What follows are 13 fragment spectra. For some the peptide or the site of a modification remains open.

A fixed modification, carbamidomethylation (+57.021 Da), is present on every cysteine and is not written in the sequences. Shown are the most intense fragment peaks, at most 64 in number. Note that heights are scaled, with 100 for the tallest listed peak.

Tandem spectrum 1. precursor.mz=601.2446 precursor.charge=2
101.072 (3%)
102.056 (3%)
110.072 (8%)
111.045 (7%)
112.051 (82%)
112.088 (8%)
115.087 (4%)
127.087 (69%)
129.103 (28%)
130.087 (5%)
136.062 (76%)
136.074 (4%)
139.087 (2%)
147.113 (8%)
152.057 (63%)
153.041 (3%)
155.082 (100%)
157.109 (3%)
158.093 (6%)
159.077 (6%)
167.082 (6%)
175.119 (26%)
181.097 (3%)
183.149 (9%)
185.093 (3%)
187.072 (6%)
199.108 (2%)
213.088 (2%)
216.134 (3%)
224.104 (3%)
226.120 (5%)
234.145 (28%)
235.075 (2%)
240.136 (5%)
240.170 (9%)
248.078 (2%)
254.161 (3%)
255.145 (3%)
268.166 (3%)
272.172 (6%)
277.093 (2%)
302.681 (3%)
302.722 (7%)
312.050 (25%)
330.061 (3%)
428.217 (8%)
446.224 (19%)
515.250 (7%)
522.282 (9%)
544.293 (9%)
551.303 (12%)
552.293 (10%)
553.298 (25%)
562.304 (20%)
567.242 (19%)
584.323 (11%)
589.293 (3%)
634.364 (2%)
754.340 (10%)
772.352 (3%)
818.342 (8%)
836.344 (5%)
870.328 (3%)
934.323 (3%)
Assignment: GPISM[Oxidation]SS[Phospho]PDSK - probable, 85%; alternatively GPIS[Phospho]M[Oxidation]SSPDSK - unlikely, 10%; alternatively GPISM[Oxidation]S[Phospho]SPDSK - unlikely, 5%
Labelled peaks for the leading candidate: 127.087 [a2] | 129.103 [y1-H2O] | 130.087 [y1-NH3] | 147.113 [y1] | 155.082 [b2] | 216.134 [y2-H2O] | 234.145 [y2] | 240.170 [a3] | 268.166 [b3] | 428.217 [y4-H2O] | 446.224 [y4] | 515.250 [y5-H3PO4] | 836.344 [y8-H3PO4] | 870.328 [y8-CH4SO] | 934.323 [y8]

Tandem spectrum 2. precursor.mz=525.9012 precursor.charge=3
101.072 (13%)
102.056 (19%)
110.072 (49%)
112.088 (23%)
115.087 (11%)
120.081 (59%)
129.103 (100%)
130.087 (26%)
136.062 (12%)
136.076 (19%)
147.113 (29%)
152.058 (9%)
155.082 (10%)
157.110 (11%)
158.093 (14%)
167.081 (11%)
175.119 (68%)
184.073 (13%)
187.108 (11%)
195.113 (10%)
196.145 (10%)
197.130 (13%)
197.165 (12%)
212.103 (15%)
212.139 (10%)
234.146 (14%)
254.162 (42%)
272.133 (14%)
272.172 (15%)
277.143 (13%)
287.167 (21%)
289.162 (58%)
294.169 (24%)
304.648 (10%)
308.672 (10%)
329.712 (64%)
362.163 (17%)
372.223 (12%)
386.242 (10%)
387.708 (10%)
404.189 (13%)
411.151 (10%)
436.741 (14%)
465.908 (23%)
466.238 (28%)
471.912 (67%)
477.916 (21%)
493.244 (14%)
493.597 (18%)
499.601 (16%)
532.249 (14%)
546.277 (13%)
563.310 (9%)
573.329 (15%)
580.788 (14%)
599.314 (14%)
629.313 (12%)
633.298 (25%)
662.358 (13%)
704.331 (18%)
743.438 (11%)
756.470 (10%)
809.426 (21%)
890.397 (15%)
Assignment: unidentified

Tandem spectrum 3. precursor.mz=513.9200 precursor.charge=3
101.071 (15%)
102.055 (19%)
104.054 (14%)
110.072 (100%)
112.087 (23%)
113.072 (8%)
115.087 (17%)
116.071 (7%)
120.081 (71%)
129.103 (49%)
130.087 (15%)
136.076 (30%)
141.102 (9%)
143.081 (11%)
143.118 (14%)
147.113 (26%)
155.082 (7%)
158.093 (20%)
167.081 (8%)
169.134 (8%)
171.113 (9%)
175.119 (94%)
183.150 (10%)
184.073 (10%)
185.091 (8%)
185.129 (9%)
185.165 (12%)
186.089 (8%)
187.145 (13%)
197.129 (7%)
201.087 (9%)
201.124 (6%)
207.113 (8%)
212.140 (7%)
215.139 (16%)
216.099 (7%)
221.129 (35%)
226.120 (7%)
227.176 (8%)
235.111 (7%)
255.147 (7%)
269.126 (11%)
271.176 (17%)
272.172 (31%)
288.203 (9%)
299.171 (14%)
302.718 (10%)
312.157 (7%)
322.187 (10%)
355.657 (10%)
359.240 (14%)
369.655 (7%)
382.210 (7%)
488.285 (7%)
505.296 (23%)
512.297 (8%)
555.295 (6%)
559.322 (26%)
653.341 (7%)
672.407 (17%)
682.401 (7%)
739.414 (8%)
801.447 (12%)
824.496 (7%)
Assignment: not identified

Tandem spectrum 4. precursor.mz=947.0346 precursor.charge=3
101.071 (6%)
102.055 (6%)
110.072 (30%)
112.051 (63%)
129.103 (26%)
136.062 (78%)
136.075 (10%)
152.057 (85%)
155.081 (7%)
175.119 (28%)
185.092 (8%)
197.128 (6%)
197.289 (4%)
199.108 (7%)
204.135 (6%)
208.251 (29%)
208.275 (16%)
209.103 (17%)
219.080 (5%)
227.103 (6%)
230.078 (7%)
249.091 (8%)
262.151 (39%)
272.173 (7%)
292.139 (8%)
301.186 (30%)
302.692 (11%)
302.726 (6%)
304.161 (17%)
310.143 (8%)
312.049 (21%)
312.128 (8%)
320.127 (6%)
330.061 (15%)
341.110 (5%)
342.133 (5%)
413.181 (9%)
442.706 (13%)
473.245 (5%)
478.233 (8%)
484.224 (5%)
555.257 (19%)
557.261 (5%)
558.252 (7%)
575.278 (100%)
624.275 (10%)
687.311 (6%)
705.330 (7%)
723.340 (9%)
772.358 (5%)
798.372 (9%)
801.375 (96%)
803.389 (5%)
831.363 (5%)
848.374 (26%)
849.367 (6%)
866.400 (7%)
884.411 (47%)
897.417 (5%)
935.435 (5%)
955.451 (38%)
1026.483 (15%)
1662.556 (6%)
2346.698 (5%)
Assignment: none found

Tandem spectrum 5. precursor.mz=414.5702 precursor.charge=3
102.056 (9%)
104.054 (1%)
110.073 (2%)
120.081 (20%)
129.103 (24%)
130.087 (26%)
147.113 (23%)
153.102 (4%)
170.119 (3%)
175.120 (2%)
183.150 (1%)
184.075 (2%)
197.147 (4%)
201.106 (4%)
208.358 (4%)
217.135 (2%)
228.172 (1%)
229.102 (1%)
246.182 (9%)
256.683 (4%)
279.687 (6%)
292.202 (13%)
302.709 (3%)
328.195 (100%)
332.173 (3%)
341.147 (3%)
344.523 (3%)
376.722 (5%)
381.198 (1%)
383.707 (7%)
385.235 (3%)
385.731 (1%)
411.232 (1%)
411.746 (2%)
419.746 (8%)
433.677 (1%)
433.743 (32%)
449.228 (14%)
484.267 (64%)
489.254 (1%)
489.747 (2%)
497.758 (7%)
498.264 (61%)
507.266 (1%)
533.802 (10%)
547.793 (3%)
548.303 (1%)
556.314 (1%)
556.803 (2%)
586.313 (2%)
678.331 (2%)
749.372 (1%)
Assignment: unassigned

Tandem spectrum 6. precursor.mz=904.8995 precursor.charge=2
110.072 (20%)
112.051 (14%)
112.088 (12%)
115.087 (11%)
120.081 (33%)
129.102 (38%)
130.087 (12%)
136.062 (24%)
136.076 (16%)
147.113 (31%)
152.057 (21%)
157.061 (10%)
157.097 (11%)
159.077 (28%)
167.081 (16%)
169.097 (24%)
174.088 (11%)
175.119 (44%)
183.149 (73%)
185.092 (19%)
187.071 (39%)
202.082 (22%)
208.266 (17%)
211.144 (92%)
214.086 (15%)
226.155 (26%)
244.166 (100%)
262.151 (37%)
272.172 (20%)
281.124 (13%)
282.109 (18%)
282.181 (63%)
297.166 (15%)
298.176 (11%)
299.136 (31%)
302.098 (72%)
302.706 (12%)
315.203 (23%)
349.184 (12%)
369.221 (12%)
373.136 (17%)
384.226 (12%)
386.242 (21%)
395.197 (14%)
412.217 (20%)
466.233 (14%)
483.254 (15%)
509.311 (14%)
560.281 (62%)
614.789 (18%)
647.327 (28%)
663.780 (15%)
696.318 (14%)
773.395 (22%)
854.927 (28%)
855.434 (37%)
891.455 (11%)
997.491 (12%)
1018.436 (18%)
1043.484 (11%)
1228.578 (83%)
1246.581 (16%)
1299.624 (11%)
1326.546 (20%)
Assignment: NSPLAPLT[Phospho]CQSPNSSR - possible, 60%; alternatively NSPLAPLTCQS[Phospho]PNSSR - possible, 40%
Labelled peaks for the leading candidate: 112.088 [immonium R-NH3] | 174.088 [a2] | 175.119 [y1] | 202.082 [b2] | 262.151 [y2] | 281.124 [b3-H2O] | 282.109 [b3-NH3] | 282.181 [int(PLA)] | 298.176 [int(SPL)] | 299.136 [b3] | 349.184 [y3] | 384.226 [a4] | 395.197 [b4-NH3] | 412.217 [b4] | 466.233 [b5-NH3] | 483.254 [b5] | 560.281 [y5] | 614.789 [y11-H3PO4^2] | 663.780 [y11^2] | 1018.436 [y9-H3PO4] | 1228.578 [y11-H3PO4] | 1299.624 [y12-H3PO4] | 1326.546 [y11]

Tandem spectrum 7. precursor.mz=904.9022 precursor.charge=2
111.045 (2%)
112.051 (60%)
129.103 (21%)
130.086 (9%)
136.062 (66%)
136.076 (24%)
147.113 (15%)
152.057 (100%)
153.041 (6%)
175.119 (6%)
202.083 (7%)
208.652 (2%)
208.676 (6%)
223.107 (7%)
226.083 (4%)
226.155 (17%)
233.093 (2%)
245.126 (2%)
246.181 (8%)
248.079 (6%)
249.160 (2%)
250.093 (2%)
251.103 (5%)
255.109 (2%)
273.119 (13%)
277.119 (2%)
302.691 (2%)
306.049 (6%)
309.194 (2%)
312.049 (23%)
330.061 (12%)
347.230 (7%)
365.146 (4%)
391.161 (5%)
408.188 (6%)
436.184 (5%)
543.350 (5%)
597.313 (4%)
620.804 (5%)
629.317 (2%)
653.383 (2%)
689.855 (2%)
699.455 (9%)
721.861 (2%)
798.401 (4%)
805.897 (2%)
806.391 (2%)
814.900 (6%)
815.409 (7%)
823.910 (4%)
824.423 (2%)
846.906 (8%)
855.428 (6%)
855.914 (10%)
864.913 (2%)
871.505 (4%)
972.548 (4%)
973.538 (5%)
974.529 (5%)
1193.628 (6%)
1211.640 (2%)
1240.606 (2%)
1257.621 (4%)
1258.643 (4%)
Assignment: YSGGAS[Phospho]SM[Oxidation]TGDRPVTVK - possible, 45%; alternatively YSGGASS[Phospho]M[Oxidation]TGDRPVTVK - possible, 40%; alternatively something unlisted - unlikely, 15%
Labelled peaks for the leading candidate: 129.103 [y1-H2O] | 130.086 [y1-NH3] | 136.076 [immonium Y] | 147.113 [y1] | 202.083 [int(SGG)] | 223.107 [a2] | 233.093 [b2-H2O] | 246.181 [y2] | 251.103 [b2] | 273.119 [int(SGGA)] | 347.230 [y3] | 365.146 [b4] | 408.188 [a5] | 436.184 [b5] | 543.350 [y5] | 699.455 [y6] | 855.914 [p-H3PO4^2] | 871.505 [y8] | 972.548 [y9]

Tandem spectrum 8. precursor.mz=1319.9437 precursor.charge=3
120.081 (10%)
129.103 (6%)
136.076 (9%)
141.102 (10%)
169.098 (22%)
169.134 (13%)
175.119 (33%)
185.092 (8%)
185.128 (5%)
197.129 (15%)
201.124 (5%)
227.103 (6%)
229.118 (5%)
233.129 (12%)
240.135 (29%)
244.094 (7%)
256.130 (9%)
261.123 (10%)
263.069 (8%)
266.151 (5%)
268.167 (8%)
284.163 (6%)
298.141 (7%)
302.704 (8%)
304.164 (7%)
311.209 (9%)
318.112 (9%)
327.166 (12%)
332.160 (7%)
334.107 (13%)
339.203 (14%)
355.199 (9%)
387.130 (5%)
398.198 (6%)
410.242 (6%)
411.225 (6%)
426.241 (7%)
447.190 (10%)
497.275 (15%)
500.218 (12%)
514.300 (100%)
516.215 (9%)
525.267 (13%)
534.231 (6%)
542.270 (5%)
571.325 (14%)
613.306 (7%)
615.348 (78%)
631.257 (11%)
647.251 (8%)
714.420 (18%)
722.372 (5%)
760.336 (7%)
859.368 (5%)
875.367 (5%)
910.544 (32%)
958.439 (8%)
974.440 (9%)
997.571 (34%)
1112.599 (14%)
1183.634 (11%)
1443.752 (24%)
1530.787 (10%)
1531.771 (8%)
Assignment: unknown

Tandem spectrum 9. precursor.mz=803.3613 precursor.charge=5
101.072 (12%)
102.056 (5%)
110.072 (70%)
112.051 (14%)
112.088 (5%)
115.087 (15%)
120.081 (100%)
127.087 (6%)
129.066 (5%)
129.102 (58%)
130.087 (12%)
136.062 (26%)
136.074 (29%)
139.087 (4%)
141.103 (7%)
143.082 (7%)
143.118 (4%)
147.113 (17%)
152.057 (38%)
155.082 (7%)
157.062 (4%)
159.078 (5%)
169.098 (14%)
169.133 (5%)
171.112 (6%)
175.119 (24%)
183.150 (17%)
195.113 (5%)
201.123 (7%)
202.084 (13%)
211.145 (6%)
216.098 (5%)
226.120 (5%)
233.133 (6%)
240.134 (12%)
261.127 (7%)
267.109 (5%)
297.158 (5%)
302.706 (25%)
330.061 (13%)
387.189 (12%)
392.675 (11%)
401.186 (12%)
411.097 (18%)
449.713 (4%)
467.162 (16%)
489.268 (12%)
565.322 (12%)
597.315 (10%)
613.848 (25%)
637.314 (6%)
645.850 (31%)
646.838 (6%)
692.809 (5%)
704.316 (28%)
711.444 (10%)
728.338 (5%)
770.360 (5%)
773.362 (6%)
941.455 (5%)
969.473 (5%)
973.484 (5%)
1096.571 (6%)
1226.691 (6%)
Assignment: no peptide assigned

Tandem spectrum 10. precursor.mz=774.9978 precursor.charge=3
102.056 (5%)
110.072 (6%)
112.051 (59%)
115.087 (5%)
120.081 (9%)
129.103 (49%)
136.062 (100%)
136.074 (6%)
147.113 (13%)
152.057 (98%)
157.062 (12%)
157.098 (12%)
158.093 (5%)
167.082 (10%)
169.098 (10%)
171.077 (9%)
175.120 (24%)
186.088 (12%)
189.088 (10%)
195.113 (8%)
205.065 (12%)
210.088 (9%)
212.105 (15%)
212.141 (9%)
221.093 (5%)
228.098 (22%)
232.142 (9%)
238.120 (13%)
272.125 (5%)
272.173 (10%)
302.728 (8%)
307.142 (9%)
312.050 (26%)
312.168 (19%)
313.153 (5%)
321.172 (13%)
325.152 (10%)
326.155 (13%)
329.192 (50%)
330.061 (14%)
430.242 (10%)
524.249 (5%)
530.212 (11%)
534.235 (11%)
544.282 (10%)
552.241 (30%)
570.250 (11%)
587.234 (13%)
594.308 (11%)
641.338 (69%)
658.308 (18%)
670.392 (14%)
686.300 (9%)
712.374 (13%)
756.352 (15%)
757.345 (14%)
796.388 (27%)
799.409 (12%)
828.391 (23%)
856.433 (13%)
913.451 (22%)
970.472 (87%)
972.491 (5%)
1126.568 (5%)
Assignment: SSASS[Phospho]PAPPM[Oxidation]GMGVGGGSAPNTPGR - possible, 40%; alternatively SS[Phospho]ASSPAPPMGM[Oxidation]GVGGGSAPNTPGR - unlikely, 20%; alternatively SS[Phospho]ASSPAPPM[Oxidation]GMGVGGGSAPNTPGR - unlikely, 15%; alternatively S[Phospho]SASSPAPPM[Oxidation]GMGVGGGSAPNTPGR - unlikely, 15%
Labelled peaks for the leading candidate: 157.062 [b2-H2O] | 158.093 [y1-NH3] | 175.120 [y1] | 228.098 [b3-H2O] | 232.142 [y2] | 312.168 [y3-NH3] | 313.153 [int(PNT)] | 321.172 [y6^2] | 329.192 [y3] | 430.242 [y4] | 530.212 [int(PPM[Oxidation]GM)] | 544.282 [y5] | 570.250 [b7-H3PO4] | 587.234 [int(PPM[Oxidation]GMG)] | 641.338 [y6] | 712.374 [y7] | 796.388 [y18-CH4SO^2] | 799.409 [y8] | 828.391 [y18^2] | 856.433 [y9] | 913.451 [y10] | 970.472 [y11] | 1126.568 [y13]

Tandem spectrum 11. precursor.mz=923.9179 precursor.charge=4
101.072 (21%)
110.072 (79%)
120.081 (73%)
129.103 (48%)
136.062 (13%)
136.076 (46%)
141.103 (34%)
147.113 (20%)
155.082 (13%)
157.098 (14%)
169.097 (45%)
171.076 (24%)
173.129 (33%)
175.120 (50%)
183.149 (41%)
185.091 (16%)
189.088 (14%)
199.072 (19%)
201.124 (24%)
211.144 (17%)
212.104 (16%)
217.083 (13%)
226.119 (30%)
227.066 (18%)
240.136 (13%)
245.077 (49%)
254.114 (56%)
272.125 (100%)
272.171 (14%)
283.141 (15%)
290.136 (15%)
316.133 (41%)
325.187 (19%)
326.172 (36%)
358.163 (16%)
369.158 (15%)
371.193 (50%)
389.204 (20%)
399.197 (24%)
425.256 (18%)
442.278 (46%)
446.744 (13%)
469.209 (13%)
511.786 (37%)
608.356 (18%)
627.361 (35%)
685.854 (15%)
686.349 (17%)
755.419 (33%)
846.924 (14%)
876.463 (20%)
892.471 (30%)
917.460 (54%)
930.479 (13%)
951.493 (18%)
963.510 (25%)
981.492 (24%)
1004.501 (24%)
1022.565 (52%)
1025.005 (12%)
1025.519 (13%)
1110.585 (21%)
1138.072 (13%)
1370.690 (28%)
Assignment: no confident match

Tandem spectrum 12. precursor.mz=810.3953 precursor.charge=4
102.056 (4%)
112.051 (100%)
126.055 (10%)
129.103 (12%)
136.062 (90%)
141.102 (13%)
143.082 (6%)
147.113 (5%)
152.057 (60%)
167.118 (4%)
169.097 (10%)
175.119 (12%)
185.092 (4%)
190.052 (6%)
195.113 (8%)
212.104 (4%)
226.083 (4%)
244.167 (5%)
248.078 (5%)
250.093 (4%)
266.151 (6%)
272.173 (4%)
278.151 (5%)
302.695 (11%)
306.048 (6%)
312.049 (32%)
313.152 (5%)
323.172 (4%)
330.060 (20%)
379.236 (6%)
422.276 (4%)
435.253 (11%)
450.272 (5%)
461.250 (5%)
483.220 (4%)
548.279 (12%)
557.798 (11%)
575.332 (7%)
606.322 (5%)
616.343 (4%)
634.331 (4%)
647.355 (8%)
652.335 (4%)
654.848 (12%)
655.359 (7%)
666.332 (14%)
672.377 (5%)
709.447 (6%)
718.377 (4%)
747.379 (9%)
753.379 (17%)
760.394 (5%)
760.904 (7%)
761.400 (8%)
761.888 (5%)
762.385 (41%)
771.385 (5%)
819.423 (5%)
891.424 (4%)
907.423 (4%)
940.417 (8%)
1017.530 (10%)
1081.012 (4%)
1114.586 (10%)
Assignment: unassigned

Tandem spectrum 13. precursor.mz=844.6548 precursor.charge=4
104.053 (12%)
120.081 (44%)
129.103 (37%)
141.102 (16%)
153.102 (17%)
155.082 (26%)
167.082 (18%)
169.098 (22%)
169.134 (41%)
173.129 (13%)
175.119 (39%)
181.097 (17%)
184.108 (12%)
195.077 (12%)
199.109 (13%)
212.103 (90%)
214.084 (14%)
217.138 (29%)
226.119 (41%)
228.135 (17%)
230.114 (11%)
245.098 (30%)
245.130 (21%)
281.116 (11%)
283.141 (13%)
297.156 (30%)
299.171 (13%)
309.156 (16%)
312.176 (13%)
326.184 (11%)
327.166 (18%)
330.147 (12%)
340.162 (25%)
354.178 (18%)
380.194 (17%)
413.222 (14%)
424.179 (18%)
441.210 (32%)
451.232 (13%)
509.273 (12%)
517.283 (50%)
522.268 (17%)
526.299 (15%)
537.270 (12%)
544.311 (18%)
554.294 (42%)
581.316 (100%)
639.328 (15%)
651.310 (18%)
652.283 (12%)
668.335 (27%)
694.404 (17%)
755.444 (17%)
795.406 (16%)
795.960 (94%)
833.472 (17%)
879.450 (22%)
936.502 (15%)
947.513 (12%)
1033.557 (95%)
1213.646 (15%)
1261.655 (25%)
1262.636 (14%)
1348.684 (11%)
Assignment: unknown

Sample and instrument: Sample from Neurospora crassa. Mycelia lysed, reduced, alkylated, trypsin digested, C18 desalted; 200 µg peptides enriched for phosphopeptides by Fe3+-NTA IMAC; label-free LC-MS/MS on Q Exactive (HF) for global and phospho-proteome.